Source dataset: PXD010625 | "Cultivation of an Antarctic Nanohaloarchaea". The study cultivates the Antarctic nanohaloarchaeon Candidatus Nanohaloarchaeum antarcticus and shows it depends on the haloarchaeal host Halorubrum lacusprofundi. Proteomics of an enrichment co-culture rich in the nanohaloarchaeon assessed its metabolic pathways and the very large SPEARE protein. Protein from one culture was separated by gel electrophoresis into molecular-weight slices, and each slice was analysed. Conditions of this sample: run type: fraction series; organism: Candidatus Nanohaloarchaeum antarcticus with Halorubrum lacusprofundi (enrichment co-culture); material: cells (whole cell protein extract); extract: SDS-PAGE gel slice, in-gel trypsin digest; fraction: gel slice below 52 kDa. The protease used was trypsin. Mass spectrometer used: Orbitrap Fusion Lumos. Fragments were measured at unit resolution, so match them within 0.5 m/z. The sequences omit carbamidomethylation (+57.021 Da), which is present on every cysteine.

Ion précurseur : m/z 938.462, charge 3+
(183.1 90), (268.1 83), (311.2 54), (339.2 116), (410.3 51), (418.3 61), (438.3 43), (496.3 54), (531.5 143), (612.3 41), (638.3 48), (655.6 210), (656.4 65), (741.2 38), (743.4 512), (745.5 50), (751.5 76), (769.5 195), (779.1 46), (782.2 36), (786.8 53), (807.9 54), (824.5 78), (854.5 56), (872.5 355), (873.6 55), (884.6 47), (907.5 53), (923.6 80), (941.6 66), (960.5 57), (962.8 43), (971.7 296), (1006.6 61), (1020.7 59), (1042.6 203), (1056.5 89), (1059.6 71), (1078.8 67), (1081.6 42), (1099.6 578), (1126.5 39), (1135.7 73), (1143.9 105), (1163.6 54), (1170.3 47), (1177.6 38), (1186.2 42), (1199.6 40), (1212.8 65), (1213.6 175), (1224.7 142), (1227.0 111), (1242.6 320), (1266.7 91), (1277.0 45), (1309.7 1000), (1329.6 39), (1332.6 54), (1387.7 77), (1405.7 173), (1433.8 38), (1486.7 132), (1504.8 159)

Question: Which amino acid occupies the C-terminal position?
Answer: That is arginine (R).

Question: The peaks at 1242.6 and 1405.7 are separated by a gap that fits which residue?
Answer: They sit 163.1 apart, and that matches tyrosine (Y) (residue mass 163.1).

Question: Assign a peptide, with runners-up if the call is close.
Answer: TATGDPLLGDDEGYVPLGAVEPDLGSVR [0.99]

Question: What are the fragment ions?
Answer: 418.3 -> y4 | 531.5 -> y5 +L | 743.4 -> y7 +PD | 872.5 -> y8 +E | 1042.6 -> y10 +AV | 1099.6 -> y11 +G | 1212.8 -> y12 +L | 1309.7 -> y13 +P | 655.6 -> y13^2 | 769.5 -> b8 | 941.6 -> b10 +GD | 1056.5 -> b11 +D | 1242.6 -> b13 +EG | 1405.7 -> b14 +Y | 1504.8 -> b15 +V | 1227.0 -> b25^2 | 854.5 -> y8-18 | 1081.6 -> y11-18 | 751.5 -> b8-18 | 1224.7 -> b13-18 | 1387.7 -> b14-18 | 1486.7 -> b15-18 | 971.7 -> y9 or b20^2 | 873.6 -> y8 13C

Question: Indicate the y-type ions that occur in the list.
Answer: y4, y5, y7, y8, y10, y11, y12 and y13.

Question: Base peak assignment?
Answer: The ion y13 accounts for m/z 1309.7: the last 13 residues (PLGAVEPDLGSVR), charge 1+.

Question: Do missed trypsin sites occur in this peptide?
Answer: Count: 0.

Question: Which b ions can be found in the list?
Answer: b8, b10, b11, b13, b14, b15 and b25.